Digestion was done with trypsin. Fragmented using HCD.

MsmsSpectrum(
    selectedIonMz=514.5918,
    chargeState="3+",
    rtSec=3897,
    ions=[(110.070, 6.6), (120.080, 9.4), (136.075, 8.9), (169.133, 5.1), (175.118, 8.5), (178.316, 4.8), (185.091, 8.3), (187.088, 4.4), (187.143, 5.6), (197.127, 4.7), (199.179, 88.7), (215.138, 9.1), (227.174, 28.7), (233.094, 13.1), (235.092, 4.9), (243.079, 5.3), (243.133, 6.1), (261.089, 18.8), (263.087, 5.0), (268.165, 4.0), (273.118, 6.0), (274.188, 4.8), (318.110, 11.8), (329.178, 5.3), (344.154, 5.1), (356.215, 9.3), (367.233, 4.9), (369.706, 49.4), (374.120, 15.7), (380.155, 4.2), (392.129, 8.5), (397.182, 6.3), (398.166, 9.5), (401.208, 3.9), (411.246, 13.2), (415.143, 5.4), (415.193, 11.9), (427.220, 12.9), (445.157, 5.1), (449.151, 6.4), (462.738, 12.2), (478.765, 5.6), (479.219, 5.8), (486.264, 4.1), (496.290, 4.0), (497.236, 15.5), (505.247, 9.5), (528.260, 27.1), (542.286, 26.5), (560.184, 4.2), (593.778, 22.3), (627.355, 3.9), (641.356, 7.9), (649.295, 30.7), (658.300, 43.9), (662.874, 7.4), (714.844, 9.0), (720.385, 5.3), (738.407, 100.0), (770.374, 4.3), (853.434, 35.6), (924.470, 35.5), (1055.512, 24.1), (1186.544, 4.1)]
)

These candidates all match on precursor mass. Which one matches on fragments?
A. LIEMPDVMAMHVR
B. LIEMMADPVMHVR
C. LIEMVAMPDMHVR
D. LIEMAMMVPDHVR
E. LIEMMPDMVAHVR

The peptide is LIEMMADPVMHVR (B). b and y ions with a match: 12 for A, 19 for B, 12 for C, 13 for D and 13 for E.

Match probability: 99%
What each peak is: y1 (175.12), y2 (274.19), y3 (411.25), y4 (542.29), y5 (641.36), y6 (738.41), y6++ (369.71), y7 (853.43), y7++ (427.22), y8 (924.47), y8++ (462.74), y9 (1055.51), y9++ (528.26), y10 (1186.54), y10++ (593.78), y11++ (658.30), y12++ (714.84), b2 (227.17), b3 (356.22), y11-H2O++ (649.30), a2 (199.18), int. PV-CO (169.13), int. PV (197.13), int. IE-CO (215.14), int. EM-CO (233.09), int. MM-CO (235.09), int. EM-H2O (243.08), int. IE (243.13), int. EM (261.09), int. MM (263.09), int. MAD (318.11), int. EMM-H2O (374.12), int. EMM (392.13), int. MMAD (449.15), imm(H) (110.07)